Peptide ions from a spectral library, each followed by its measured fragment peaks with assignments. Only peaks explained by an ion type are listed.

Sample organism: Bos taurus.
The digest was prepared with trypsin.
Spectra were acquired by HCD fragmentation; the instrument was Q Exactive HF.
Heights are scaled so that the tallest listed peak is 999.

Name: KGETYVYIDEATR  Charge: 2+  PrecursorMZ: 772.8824
175.119 : 327 y1
186.123 : 120 b2
201.087 : 98 int EA
315.165 : 105 b3
347.201 : 139 y3
398.206 : 120 b4-H2O
425.203 : 119 y7-H2O^2
476.244 : 410 y4
551.281 : 105 a5
561.268 : 87 b5-H2O
579.280 : 166 b5
591.270 : 158 y5
650.345 : 109 a6
660.328 : 97 b6-H2O
678.344 : 193 b6
704.359 : 264 y6
763.874 : 155 prec-H2O^2
764.372 : 171 prec-NH3^2
867.419 : 999 y7
966.485 : 633 y8
1069.517 : 87 b9
1129.549 : 506 y9
1230.597 : 428 y10
1359.646 : 178 y11
1416.665 : 674 y12
Reliability: confident, 99%

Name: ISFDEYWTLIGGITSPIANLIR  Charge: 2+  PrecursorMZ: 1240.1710
159.092 : 37 imm(W)
175.118 : 99 y1
392.146 : 31 int FDE
408.140 : 63 int DEY
463.219 : 31 b4
586.371 : 56 y5
592.260 : 37 b5
796.500 : 139 y7
883.536 : 97 y8
941.394 : 33 b7
984.585 : 235 y9
1024.448 : 90 b8-H2O
1042.454 : 62 b8
1097.670 : 62 y10
1137.530 : 70 b9-H2O
1154.684 : 234 y11
1211.711 : 999 y12
1231.637 : 28 prec-NH3^2
1324.795 : 375 y13
1437.878 : 221 y14
1538.929 : 239 y15
1725.010 : 167 y16
1888.050 : 26 y17
Reliability: confident, 99%